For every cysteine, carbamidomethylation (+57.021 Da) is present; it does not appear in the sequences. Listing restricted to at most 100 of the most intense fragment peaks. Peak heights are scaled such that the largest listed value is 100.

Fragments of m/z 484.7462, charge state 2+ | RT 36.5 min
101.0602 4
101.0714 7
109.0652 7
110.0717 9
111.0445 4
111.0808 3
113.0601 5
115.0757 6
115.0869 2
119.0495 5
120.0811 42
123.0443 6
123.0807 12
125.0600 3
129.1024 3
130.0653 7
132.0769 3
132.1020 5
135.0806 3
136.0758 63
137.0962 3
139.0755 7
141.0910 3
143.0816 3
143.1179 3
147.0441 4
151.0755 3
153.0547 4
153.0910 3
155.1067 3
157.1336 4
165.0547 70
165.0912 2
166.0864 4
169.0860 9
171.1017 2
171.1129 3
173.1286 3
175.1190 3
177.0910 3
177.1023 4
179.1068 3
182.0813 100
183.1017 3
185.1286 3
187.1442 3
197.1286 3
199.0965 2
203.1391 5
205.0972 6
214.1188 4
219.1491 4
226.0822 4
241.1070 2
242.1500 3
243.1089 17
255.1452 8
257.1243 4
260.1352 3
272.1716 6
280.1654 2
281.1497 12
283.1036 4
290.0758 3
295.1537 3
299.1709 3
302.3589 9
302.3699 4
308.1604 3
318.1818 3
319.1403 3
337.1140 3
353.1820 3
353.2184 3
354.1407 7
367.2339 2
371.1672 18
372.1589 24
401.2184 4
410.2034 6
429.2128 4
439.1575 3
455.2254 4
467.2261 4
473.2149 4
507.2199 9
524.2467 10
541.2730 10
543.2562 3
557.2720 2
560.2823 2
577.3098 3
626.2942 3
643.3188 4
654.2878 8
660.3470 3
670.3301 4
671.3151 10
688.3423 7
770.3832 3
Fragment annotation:
ion	m/z
y1	182.0813
y2	281.1497
b2	243.1089
b3	371.1672
b5	541.2730
b6	688.3423
b2-NH3	226.0822
b3-NH3	354.1407
b4-NH3	467.2261
b5-NH3	524.2467
b6-H2O	670.3301
b6-NH3	671.3151
b7-NH3	770.3832
a6	660.3470
internal LG-CO	143.1179
internal LG	171.1129
internal GF-CO	177.1023
internal GF	205.0972
internal QL	242.1500
internal QQ	257.1243
internal QLG	299.1709
internal LGF	318.1818
Q immonium	101.0714
F immonium	120.0811
Y immonium	136.0758
Match: NQQLGFVY (0.95)
Formula: C45H65N11O13
Error: +1.6 ppm
Intensity explained: 47%
Backbone bonds with an ion: 5 of 7
From protein: Lipoprotein-releasing system ATP-binding protein LolD (lolD, Q5ZT78)
Position in protein: 86-93

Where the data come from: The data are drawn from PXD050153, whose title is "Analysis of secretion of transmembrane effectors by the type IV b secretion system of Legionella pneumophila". Derived from Legionella pneumophila. Peptides were generated by digestion with trypsin. Measured on Q Exactive (HCD).